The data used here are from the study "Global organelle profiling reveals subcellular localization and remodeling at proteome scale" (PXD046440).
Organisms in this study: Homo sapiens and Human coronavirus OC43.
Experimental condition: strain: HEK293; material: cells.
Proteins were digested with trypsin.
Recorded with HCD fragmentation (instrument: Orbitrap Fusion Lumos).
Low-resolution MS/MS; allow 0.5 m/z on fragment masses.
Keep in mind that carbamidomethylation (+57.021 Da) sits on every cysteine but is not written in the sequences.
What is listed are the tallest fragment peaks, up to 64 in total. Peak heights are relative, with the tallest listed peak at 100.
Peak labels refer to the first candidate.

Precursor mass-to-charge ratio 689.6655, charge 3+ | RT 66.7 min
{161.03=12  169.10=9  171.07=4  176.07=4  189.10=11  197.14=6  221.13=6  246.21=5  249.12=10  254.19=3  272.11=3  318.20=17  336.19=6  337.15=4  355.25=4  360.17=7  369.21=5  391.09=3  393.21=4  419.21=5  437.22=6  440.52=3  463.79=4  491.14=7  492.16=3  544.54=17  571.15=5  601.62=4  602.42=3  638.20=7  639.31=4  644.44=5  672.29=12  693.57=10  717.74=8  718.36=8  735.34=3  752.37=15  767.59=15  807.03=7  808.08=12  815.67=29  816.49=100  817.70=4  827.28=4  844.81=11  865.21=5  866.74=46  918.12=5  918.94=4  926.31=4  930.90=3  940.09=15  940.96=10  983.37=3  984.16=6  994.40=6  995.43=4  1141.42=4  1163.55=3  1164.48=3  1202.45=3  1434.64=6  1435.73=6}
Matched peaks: 360.17: y3, 491.14: y4, 638.20: y5, 752.37: y6, 994.40: y8, 1141.42: y9, 1434.64: y12, 717.74: y12^2, 767.59: y13^2, 815.67: y14^2, 866.74: y15^2, 940.09: y16^2, 983.37: y17^2, 189.10: b2, 336.19: b3, 437.22: b4, 827.28: b8, 926.31: b9, 463.79: b9^2, 1202.45: b11, 735.34: y6-NH3, 930.90: y16-H2O^2, 171.07: b2-H2O, 318.20: b3-H2O, 419.21: b4-H2O, 672.29: b7-H2O, 161.03: a2, 995.43: y8 M+1, 1435.73: y12 M+1
Peptide: TSFTPVGDVFELNFMNVK, carrying a sodium ion in place of a proton (+21.982 Da) at an undetermined site, 90%
Measured neutral mass: 2065.975 Da